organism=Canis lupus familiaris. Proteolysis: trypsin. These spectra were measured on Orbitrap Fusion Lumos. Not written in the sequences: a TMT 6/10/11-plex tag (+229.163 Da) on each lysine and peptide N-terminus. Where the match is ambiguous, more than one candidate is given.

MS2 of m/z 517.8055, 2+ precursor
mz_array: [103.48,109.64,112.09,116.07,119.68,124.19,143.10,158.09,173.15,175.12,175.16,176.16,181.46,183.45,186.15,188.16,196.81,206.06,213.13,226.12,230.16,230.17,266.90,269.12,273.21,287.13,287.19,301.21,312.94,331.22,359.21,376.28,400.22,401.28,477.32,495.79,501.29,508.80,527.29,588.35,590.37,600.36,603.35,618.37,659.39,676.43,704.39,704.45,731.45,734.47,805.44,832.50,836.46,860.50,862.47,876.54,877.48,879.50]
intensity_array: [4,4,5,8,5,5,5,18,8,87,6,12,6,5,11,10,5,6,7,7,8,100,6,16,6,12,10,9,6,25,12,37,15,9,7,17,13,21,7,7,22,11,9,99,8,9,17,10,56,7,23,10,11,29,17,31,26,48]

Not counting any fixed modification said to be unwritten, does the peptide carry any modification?
No modifications to list.

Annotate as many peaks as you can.
112.09 immonium R-NH3 | 158.09 y1-NH3+ | 175.12 y1+ | 230.17 whole tag | 287.13 y2-NH3+ | 331.22 b1+ | 400.22 y3-NH3+ | 501.29 b3-H2O+ | 508.80 prec-H2O++ | 590.37 a4+ | 600.36 b4-H2O+ | 603.35 y5+ | 618.37 b4+ | 704.39 y6+ | 731.45 b5+ | 832.50 a6+ | 860.50 b6+

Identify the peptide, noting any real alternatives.
TTSVLER (probable, 90%)

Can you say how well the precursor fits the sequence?
From the calculated m/z, 517.8058, an error of -0.6 ppm follows.

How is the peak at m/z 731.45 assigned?
mz=731.45; ion=b5+; description=the first 5 residues (TTSVL), charge 1+